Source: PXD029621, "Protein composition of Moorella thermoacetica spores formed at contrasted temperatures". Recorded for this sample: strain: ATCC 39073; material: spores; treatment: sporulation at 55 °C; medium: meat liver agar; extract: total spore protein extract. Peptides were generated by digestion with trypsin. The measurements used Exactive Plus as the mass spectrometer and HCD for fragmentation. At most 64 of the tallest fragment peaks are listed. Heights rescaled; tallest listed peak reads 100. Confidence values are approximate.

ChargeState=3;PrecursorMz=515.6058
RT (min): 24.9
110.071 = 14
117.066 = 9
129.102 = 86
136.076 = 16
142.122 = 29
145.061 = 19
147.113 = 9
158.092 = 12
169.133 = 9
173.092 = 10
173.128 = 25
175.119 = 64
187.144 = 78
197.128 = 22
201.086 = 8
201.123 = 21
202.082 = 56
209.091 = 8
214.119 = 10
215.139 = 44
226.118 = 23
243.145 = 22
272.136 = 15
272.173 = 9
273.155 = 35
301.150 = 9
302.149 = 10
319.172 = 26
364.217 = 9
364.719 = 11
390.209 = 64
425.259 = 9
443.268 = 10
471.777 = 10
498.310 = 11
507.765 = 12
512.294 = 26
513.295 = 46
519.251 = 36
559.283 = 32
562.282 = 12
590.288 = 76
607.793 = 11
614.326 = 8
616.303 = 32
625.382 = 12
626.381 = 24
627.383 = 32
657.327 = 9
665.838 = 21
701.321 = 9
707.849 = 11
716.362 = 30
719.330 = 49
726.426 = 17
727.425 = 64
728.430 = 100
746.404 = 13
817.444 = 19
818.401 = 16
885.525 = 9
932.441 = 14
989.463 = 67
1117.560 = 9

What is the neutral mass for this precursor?
1543.796 Da, from (m/z − 1.00728) × 3.

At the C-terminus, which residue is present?
Arginine, written R.

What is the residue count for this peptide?
The peptide has 15 residues.

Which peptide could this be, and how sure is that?
1. ITVNKGNVEAEAGSR (99%)

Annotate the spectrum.
117.066 [GS-CO internal], 145.061 [GS internal], 158.092 [y1-NH3+], 173.092 [EA-CO internal], 173.128 [TV-CO internal], 175.119 [y1+], 187.144 [a2+], 197.128 [b2-H2O+], 201.086 [EA internal], 201.123 [TV internal], 214.119 [VN internal], 215.139 [b2+], 243.145 [NK internal], 302.149 [y3-NH3+], 319.172 [y3+], 390.209 [y4+], 519.251 [y5+], 559.283 [y11++], 590.288 [y6+], 607.793 [y12-NH3++], 616.303 [y12++], 657.327 [y13-NH3++], 665.838 [y13++], 701.321 [y7-H2O+], 707.849 [y14-NH3++], 716.362 [y14++], 719.330 [y7+], 818.401 [y8+], 932.441 [y9+], 989.463 [y10+], 1117.560 [y11+]

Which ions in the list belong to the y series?
y1, y3, y4, y5, y6, y7, y8, y9, y10, y11, y12, y13 and y14.